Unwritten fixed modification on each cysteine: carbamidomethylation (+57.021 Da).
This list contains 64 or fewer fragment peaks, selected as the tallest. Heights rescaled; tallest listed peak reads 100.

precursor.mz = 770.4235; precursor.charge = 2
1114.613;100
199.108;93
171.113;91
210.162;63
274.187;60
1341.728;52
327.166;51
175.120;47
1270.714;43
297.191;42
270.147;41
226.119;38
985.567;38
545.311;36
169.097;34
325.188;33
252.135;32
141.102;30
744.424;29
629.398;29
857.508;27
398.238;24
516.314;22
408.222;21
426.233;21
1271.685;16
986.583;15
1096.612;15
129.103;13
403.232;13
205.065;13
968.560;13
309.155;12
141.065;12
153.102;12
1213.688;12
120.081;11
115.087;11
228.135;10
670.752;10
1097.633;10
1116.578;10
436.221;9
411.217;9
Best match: TPAGVEQIDILEVR
Confidence: very high, 99%
Could also be: none found
Molecular formula: C67H114N18O23; Theoretical neutral mass: 1538.8304 Da; Precursor error: +1.3 ppm; Share of listed intensity explained: 77%; Cleavages seen: 12 of 13; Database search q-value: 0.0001; Protein match: Transcription elongation factor GreB (greB, Q0KD20); Protein positions: 168-181; Organism: Cupriavidus necator; Neutral mass: 1538.832 Da
Peak assignments: 175.120 -> y1; 274.187 -> y2; 403.232 -> y3; 516.314 -> y4; 629.398 -> y5; 744.424 -> y6; 857.508 -> y7; 985.567 -> y8; 1114.613 -> y9; 1213.688 -> y10; 1270.714 -> y11; 1341.728 -> y12; 199.108 -> b2; 270.147 -> b3; 327.166 -> b4; 426.233 -> b5; 1096.612 -> y9-18; 252.135 -> b3-18; 309.155 -> b4-18; 408.222 -> b5-18; 171.113 -> a2; 398.238 -> a5; 141.102 -> int PA-28; 169.097 -> int PA; 226.119 -> int PAG; 228.135 -> int AGV; 325.188 -> int PAGV

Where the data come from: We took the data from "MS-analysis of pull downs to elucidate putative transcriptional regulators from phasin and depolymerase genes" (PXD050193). This sample is of Cupriavidus necator H16 origin. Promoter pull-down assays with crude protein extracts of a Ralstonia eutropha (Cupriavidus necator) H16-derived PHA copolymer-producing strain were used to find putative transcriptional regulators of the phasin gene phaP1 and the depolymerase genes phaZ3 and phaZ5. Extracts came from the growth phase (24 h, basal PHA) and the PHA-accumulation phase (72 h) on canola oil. The proteins were cleaved with trypsin. The data come from Q Exactive HF. Fragments with a clear isotope pattern were recalculated as singly charged ions.